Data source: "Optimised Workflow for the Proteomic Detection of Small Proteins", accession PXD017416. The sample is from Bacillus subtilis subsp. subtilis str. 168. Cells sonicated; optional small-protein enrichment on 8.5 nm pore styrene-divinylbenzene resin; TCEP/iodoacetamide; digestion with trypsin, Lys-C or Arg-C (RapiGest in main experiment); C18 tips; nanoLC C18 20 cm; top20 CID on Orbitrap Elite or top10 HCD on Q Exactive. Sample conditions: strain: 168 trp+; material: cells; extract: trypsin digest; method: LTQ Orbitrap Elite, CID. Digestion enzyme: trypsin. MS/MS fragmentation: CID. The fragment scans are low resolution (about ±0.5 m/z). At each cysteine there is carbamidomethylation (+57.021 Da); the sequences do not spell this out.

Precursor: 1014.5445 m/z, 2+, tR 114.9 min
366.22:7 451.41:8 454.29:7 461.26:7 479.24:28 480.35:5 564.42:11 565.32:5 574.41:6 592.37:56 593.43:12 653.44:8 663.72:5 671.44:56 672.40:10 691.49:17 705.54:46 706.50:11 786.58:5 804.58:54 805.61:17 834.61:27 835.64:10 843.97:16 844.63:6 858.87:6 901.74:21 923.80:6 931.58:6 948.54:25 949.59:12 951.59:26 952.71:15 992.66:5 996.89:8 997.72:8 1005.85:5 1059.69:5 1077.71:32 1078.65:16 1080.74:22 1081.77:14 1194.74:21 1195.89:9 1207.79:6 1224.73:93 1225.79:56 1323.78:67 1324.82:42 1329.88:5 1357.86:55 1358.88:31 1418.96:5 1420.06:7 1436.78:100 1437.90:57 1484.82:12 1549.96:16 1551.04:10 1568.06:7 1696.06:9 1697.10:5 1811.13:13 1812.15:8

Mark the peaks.
451.41 a4; 479.24 b4; 480.35 b4 isotope; 564.42 a5; 592.37 b5; 593.43 b5 isotope; 671.44 y6; 672.40 y6 isotope; 705.54 b6; 706.50 b6 isotope; 786.58 b7-H2O; 804.58 b7; 805.61 b7 isotope; 834.61 y7; 835.64 y7 isotope; 843.97 y14(2+); 901.74 y15(2+); 923.80 a8; 931.58 y8-NH3; 948.54 y8; 949.59 y8 isotope; 951.59 b8; 952.71 b8 isotope; 1005.85 precursor-H2O(2+); 1059.69 y9-H2O; 1077.71 y9; 1078.65 y9 isotope; 1080.74 b9; 1081.77 b9 isotope; 1194.74 b10; 1195.89 b10 isotope; 1207.79 y10-NH3; 1224.73 y10; 1225.79 y10 isotope; 1323.78 y11; 1324.82 y11 isotope; 1329.88 a11; 1357.86 b11; 1358.88 b11 isotope; 1418.96 y12-H2O; 1436.78 y12; 1437.90 y12 isotope; 1549.96 y13; 1551.04 y13 isotope; 1568.06 b13; 1696.06 b14; 1697.10 b14 isotope; 1811.13 b15; 1812.15 b15 isotope

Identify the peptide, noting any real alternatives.
LIDHIIVFENYPLQDAK, 99%

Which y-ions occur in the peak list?
y6, y7, y8, y9, y10, y11, y12, y13, y14 and y15.

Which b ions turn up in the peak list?
b4, b5, b6, b7, b8, b9, b10, b11, b13, b14 and b15.

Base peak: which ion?
m/z 1436.78 is labelled y12, which refers to the last 12 residues (IVFENYPLQDAK), charge 1+.

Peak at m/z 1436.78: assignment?
m/z 1436.78 represents y12, namely the last 12 residues (IVFENYPLQDAK), charge 1+.